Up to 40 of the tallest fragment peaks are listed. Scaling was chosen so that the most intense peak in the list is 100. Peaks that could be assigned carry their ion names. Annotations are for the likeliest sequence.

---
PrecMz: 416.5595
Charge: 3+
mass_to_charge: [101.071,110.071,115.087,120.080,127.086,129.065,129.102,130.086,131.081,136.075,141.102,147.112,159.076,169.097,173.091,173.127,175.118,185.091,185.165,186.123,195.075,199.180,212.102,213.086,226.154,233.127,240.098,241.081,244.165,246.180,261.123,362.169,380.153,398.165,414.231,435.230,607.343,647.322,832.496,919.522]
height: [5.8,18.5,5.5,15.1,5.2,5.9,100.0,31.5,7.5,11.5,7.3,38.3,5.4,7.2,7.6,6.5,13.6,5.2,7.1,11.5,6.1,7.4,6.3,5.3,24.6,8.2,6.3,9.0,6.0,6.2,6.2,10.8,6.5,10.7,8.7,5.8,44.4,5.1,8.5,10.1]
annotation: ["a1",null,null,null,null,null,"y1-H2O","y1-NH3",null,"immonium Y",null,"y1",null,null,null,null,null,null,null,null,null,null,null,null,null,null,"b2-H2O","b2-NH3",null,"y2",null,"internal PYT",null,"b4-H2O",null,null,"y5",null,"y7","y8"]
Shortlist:
1. QEASPKPYTVK - 0.99
Chemical formula: C56H90N14O18 | Explained intensity: 57% | Backbone bonds with an ion: 5 of 10 | Source protein: 60S ribosomal protein L8 (DASC09_023730, A0AAV5QJU0) | Protein positions: 124-134 | Order taken from the database: Q1-A3, P5-K6, P7-T9

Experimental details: organism=Saccharomycopsis capsularis. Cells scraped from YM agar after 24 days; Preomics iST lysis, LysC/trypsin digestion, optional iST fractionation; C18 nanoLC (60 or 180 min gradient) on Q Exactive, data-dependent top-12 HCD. Cleavage enzyme: trypsin. Acquisition instrument: Q Exactive. Fragment peaks have been charge-reduced to 1+ wherever their charge could be determined.